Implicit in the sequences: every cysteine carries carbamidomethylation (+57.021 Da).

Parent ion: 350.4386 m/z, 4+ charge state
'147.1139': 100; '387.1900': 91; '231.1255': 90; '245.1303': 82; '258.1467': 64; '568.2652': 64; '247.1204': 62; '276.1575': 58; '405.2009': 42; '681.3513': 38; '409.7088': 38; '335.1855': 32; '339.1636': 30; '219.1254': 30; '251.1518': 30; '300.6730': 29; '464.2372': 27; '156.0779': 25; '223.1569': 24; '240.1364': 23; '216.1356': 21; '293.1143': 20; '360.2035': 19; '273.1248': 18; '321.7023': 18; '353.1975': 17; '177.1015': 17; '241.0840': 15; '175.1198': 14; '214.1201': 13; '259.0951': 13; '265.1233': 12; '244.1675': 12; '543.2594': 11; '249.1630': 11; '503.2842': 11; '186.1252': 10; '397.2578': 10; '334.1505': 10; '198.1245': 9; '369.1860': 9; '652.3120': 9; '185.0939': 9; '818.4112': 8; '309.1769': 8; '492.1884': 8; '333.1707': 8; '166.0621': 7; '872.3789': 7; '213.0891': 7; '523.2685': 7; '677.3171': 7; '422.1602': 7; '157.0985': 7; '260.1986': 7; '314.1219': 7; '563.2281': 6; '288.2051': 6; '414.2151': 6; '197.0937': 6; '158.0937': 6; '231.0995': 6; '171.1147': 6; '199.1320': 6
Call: LQEHNATAHHIK (fairly high, 85%); other (very low, 15%)
Calculated monoisotopic mass: 1397.7164 Da; Precursor error: +6.3 ppm; Intensity explained: 9%; Bond coverage: 3 of 11; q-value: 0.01; Organism: Bombyx mori; Order taken from the database: L1-H9
Peak labels: [(147.1139, "y1"), (199.1320, "y3++"), (260.1986, "y2"), (397.2578, "y3")]

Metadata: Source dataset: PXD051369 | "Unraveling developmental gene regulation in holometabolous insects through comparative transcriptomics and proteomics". The sample was taken from Bombyx mori. Sample conditions: material: whole animal; time: egg, freshly laid (white); stage: egg. The protease used was trypsin. The fragmentation method was HCD, and the measurements were made on Orbitrap Exploris 480.